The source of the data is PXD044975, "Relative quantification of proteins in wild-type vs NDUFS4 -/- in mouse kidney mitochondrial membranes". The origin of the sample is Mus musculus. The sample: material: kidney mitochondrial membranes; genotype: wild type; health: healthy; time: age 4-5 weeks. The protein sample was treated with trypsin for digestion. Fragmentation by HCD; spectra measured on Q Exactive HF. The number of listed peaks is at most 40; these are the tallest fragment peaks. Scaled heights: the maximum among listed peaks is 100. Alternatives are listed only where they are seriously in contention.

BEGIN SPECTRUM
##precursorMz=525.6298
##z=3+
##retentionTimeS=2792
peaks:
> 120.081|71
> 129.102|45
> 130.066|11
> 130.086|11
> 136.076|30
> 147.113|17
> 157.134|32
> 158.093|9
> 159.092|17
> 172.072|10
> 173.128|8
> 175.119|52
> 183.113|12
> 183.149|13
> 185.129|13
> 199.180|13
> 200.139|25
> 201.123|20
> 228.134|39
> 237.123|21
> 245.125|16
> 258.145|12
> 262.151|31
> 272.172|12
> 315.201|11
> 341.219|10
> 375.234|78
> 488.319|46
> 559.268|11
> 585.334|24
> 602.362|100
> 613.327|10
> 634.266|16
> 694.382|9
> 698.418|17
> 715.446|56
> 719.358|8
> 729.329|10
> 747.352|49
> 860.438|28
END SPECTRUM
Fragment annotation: {"y1-NH3": 158.093, "IS-CO internal": 173.128, "y1": 175.119, "IS-H2O internal": 183.113, "LN-CO internal": 200.139, "IS internal": 201.123, "LN internal": 228.134, "y2-NH3": 245.125, "y2": 262.151, "ILN internal": 341.219, "y3": 375.234, "y4": 488.319, "y5-NH3": 585.334, "y5": 602.362, "b6": 634.266, "y6-NH3": 698.418, "y6": 715.446, "a7": 719.358, "b7": 747.352, "b8": 860.438}
Peptide: STSKDDLILNIISR - near certain, 99%
Explained intensity: 63%
Bond coverage: 8 of 13
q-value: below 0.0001
Protein match: Transmembrane protein 126A (Tmem126a, Q9D8Y1)
Location: 7-20
Protein's organism: Mus musculus
Cleavage: one end was not made by the enzyme